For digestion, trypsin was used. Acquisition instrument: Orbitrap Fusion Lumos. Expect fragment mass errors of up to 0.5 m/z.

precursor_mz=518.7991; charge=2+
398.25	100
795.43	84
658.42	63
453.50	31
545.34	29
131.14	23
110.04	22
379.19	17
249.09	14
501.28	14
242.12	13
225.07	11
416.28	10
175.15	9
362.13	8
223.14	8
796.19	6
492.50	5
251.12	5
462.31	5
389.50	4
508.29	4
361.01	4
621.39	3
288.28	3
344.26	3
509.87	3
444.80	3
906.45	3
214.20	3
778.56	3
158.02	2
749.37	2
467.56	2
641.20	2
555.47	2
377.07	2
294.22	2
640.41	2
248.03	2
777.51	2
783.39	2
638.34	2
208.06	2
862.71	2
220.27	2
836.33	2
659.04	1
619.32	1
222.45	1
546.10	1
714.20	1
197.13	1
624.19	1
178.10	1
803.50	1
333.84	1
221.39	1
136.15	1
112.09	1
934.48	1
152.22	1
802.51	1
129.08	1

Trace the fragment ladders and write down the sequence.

In neutral form, the 2+ precursor at m/z 518.7991 has a mass of 1035.584 Da.

y series, read from the C-terminus, beginning at water plus a proton (19.018):
y1 175.15: +156.13 = R
y2 288.28: +113.13 = L/I
y3 416.28: +128.00 = K/Q
y4 545.34: +129.06 = E
y5 658.42: +113.08 = L/I
y6 795.43: +137.01 = H
From the last y ion up to MH+: 241.16 = a gap, perhaps K/Q + L/I

b series, read from the N-terminus, starting from a proton (1.007):
b2 242.12: +241.11 = a gap, perhaps K/Q + L/I
b3 379.19: +137.07 = H
b5 621.39: +242.20 = a gap, perhaps E + L/I, or K/Q + N
b6 749.37: +127.98 = K/Q
Delta mass, final b ion to full peptide (MH+ minus water): 269.21 = a gap, perhaps L/I + R

These singly charged ions give only part of the sequence: [241.11 Da]HLE(K/Q)LR. L is written for L/I.

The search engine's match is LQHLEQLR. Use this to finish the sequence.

LQ weighs 241.143, for the gap of 241.11.
The whole peptide comes to 1035.583 Da, against 1035.584 measured.

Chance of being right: 99%
Peaks accounted for: 110.04: imm(H) | 158.02: y1-17 | 175.15: y1 | 214.20: a2 | 225.07: b2-17 | 242.12: b2 | 288.28: y2 | 362.13: b3-17 | 379.19: b3 | 398.25: y3-18 or y6(2+) | 416.28: y3 | 453.50: y7-18(2+) | 462.31: y7(2+) | 509.87: p-18(2+) | 545.34: y4 | 621.39: b5 | 640.41: y5-18 | 658.42: y5 | 749.37: b6 | 795.43: y6 | 906.45: y7-17